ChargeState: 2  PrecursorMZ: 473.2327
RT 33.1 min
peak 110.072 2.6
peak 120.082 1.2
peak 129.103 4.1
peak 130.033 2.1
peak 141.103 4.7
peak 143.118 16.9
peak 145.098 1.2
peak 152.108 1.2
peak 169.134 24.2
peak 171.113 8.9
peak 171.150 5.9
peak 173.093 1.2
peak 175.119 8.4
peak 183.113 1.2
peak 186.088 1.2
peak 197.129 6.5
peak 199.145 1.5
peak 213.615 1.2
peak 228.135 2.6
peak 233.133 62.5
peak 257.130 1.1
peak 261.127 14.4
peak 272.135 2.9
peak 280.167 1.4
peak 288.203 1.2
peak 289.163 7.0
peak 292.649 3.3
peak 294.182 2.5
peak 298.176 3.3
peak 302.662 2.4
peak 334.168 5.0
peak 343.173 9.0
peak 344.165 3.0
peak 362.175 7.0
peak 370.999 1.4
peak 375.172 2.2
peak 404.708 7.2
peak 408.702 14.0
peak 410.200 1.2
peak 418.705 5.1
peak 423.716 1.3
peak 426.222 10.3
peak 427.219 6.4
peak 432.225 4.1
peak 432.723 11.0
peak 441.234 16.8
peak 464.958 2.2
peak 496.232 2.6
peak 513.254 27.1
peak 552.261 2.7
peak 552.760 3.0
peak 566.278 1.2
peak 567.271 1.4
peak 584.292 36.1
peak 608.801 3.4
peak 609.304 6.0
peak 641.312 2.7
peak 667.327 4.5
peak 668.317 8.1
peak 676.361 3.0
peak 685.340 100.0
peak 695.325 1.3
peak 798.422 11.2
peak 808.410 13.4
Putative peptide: M[Oxidation]ITASHNR
Est. probability: 99%
Modifications: oxidation on M1; Calculated mass: 944.4498 Da; Cleavages seen: 7 of 7; Protein: Glucose 1,6-bisphosphate synthase (PGM2L1, Q6PCE3); Location: 171-178; Organism: Homo sapiens; Observed mass: 944.451 Da
Fragment assignments:
- 110.072: imm. H
- 145.098: int(TA-CO)
- 173.093: int(TA)
- 175.119: y1
- 197.129: b2-CH4SO
- 233.133: a2
- 257.130: y4 2+
- 261.127: b2
- 272.135: y2-NH3
- 289.163: y2
- 292.649: y5 2+
- 298.176: b3-CH4SO
- 334.168: y6-H2O 2+
- 343.173: y6 2+
- 344.165: b3-H2O
- 362.175: b3
- 426.222: y3
- 441.234: precursor-CH4SO 2+
- 496.232: y4-NH3
- 513.254: y4
- 566.278: y5-H2O
- 584.292: y5
- 667.327: y6-H2O
- 668.317: y6-NH3
- 685.340: y6
- 798.422: y7

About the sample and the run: The analysed material came from Homo sapiens. Fragmentation | HCD.